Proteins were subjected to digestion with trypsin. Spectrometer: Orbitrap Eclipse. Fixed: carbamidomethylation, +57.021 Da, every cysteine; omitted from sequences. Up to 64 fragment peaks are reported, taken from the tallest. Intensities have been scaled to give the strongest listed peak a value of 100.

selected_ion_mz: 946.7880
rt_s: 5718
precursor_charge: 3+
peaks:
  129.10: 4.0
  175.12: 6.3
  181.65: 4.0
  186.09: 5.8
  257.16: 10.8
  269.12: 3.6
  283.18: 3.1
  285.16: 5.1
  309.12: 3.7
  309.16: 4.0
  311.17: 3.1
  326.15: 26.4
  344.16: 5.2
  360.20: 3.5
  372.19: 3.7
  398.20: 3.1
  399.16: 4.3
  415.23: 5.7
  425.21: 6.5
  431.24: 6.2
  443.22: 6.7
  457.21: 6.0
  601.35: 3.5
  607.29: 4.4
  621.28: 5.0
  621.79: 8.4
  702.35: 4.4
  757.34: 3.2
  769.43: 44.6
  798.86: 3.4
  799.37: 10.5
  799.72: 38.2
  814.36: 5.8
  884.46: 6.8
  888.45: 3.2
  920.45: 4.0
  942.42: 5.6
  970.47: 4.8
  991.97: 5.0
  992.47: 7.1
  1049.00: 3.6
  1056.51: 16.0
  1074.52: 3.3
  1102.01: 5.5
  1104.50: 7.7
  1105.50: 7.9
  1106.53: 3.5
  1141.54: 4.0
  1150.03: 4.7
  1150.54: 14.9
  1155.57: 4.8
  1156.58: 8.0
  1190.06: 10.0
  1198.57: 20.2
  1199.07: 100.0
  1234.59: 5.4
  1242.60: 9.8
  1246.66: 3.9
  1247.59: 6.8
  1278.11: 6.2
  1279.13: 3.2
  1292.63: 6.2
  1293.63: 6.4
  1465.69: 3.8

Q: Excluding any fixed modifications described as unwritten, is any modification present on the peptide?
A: The answer is no.

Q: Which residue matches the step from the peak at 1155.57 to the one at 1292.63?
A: Subtraction gives 137.06, which matches the residue mass of histidine (H) (137.06).

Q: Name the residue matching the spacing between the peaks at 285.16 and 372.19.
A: Here the gap is 87.03, a match for serine (S) with its residue mass of 87.03.

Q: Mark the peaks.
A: 175.12 y1+, 360.20 y3+, 431.24 y4+, 601.35 y6+, 769.43 y8+, 884.46 y9+, 1056.51 y11+, 1155.57 y12+, 1292.63 y13+, 970.47 y19++, 1150.03 y22++, 1198.57 y23++, 186.09 b3+, 285.16 b4+, 372.19 b5+, 443.22 b6+, 920.45 b19++, 1141.54 y22-NH3++, 1190.06 y23-NH3++, 425.21 b6-H2O+, 257.16 a4+, 415.23 a6+, 457.21 internal PPFD, 1293.63 y13+ M+1

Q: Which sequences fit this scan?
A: AGGVSAPPFDTFNLGDHVGDDPAAVAANR
Est. probability: 0.99